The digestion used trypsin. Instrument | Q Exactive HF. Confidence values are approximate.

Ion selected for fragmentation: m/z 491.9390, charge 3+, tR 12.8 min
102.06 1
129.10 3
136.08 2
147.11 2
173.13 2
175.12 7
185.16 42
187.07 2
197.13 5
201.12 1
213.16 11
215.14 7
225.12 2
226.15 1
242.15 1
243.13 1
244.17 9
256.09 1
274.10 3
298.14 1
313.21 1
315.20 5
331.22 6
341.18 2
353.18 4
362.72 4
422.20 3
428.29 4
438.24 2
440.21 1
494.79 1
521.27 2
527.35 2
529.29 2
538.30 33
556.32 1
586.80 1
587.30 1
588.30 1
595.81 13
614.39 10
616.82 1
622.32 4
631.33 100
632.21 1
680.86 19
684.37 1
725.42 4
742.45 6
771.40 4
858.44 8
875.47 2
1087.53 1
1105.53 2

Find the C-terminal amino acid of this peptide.
That is arginine (R).

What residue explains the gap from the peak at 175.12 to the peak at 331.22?
The residue mass of arginine (R) is 156.10, which matches the gap of 156.10.

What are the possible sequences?
LVADSISSQLERR
Est. probability: 99%

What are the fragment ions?
175.12: y1
331.22: y2
875.47: y7
438.24: y7^2
494.79: y8^2
538.30: y9^2
595.81: y10^2
631.33: y11^2
680.86: y12^2
213.16: b2
313.21: y2-H2O
556.32: y4-NH3
684.37: y5-NH3
771.40: y6-NH3
858.44: y7-NH3
529.29: y9-H2O^2
586.80: y10-H2O^2
587.30: y10-NH3^2
622.32: y11-H2O^2
185.16: a2
173.13: internal SI-CO
187.07: internal AD
201.12: internal SI
215.14: internal LE-CO
225.12: internal LE-H2O
242.15: internal QL
243.13: internal LE
256.09: internal ADS-H2O
274.10: internal ADS
102.06: imm E